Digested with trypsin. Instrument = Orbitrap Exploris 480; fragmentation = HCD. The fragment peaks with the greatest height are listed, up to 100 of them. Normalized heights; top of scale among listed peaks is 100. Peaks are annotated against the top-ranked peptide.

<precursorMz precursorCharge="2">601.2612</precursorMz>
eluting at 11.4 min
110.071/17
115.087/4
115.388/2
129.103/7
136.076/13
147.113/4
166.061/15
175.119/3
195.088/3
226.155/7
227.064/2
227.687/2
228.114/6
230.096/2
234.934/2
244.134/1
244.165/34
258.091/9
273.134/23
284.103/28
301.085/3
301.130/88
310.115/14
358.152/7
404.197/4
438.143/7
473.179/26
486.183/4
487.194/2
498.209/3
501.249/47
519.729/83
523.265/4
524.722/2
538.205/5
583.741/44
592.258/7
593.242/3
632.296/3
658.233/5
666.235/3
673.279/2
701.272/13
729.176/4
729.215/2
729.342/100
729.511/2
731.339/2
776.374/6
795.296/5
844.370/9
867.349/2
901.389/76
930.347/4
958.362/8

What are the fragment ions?
y1 +K = 147.113; y2 +P = 244.165; y3 +C(+57.02) = 404.197; y4 +P = 501.249; y5 +M = 632.296; y6 +P = 729.342; y7 +D = 844.370; y8 +G = 901.389; y9++ +H = 519.729; b2 +YH = 301.130; b3 +G = 358.152; b4 +D = 473.179; b6 +PM = 701.272; b8 +PC(+57.02) = 958.362; y1-H2O = 129.103; y2-H2O = 226.155; a2 = 273.134; a6 = 673.279; p-H2O++ = 592.258; internal HG = 195.088; internal PC(+57.02)-CO = 230.096; internal PC(+57.02) = 258.091; internal HGD = 310.115; internal PMPC(+57.02) = 486.183; imm H = 110.071; imm Y = 136.076

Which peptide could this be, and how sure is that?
{"YHGDPMPC(+57.02)PK": "almost certain"}

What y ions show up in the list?
y1, y2, y3, y4, y5, y6, y7, y8 and y9.

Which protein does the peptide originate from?
Complement C1s subcomponent (C1S, P09871), residues 287 to 296.

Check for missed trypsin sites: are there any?
No missed sites.